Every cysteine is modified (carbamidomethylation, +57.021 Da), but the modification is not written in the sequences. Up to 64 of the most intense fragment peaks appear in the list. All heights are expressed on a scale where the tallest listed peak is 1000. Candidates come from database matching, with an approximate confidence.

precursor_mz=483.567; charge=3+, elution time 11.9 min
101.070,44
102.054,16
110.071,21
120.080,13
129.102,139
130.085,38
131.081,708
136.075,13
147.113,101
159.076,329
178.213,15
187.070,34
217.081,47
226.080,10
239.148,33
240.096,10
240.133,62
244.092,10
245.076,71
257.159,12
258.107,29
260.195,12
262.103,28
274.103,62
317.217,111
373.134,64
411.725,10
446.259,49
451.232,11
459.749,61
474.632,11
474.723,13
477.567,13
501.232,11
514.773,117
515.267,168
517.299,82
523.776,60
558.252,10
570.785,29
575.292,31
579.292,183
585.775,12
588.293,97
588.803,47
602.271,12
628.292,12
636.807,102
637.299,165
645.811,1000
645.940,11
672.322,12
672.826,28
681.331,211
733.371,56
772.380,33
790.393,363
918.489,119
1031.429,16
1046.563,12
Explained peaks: y(1) +K at 147.113, y(2) +L at 260.195, y(3) +G at 317.217, y(4) +E at 446.259, y(5) +A at 517.299, y(7) +SE at 733.371, y(8) +G at 790.393, y(9) +K at 918.489, y(9)²⁺ at 459.749, y(10)²⁺ +Q at 523.776, y(11)²⁺ +E at 588.293, y(12)²⁺ +D at 645.811, y(13)²⁺ +A at 681.331, b(2) +SA at 159.076, b(3) +D at 274.103, y(1)-H2O at 129.102, y(1)-NH3 at 130.085, y(8)-H2O at 772.380, y(9)-NH3²⁺ at 451.232, y(10)-H2O²⁺ at 514.773, y(10)-NH3²⁺ at 515.267, y(11)-H2O²⁺ at 579.292, y(12)-H2O²⁺ at 636.807, y(12)-NH3²⁺ at 637.299, y(13)-H2O²⁺ at 672.322, a(2) at 131.081, precursor-H2O³⁺ at 477.567, internal AD at 187.070, internal SE at 217.081, internal EQ-H2O at 240.096, internal DE at 245.076, internal QK at 257.159, internal EQ at 258.107, internal DEQ at 373.134, internal DEQK at 501.232, imm. Q at 101.070, imm. E at 102.054, y(11)²⁺+i at 588.803
Best hit: SADEQKGSEAEGLK
Confidence: very strong
Modifications: none
Molecular formula: C58H97N17O26
Theoretical neutral mass: 1447.6791 Da
Explained intensity: 92%
Bond coverage: 12 of 13
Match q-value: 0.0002
Cleavage: one end was not made by the enzyme
Order not fixed by the main ion series: S8-E9

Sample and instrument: Conditions of this sample: run type: standard; material: synthetic tryptic peptide pool. Data were collected with HCD fragmentation on Orbitrap Fusion ETD. Sample: chemically synthesised peptides.